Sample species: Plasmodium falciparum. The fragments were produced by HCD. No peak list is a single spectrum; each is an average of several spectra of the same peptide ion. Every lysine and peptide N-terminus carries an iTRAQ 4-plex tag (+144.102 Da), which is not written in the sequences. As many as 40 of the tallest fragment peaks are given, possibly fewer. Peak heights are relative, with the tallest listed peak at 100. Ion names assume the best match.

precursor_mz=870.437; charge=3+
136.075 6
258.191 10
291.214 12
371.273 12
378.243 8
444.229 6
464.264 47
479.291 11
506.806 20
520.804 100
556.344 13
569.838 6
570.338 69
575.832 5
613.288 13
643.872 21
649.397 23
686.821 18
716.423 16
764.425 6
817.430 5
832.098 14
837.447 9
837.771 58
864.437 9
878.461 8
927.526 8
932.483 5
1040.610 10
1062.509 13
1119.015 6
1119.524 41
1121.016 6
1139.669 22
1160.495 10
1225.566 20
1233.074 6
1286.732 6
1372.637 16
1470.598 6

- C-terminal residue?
  K, lysine.

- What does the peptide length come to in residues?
  The peptide has 19 residues.

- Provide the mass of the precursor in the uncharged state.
  By the relation M = (m/z − 1.00728) × 3, M is 2608.289 Da.

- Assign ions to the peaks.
  291.214 [y1 +K], 378.243 [y2 +S], 479.291 [y3 +T], 649.397 [y5 +GL], 764.425 [y6 +D], 878.461 [y7 +N], 1160.495 [y9 +S[Phospho]D], 1470.598 [y11 +FY], 716.423 [b4], 927.526 [b6 +PN], 464.264 [b6²⁺], 1040.610 [b7 +L], 520.804 [b7²⁺], 1139.669 [b8 +V], 570.338 [b8²⁺], 1286.732 [b9 +F], 643.872 [b9²⁺], 1062.509 [y9-H3PO4], 1225.566 [y10-H3PO4], 613.288 [y10-H3PO4²⁺], 1372.637 [y11-H3PO4], 686.821 [y11-H3PO4²⁺], 817.430 [b12-H3PO4²⁺], 837.771 [prec-H3PO4³⁺], 864.437 [prec-H2O³⁺], 136.075 [imm(Y)]

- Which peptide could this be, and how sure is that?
  1. KNNAPNLVFYS[Phospho]DNDGLTSK (99%)

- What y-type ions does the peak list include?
  y1, y2, y3, y5, y6, y7, y9 and y11.

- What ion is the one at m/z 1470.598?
  Ion: y11. m/z: 1470.598. Corresponds to the last 11 residues (FYSDNDGLTSK), charge 1+.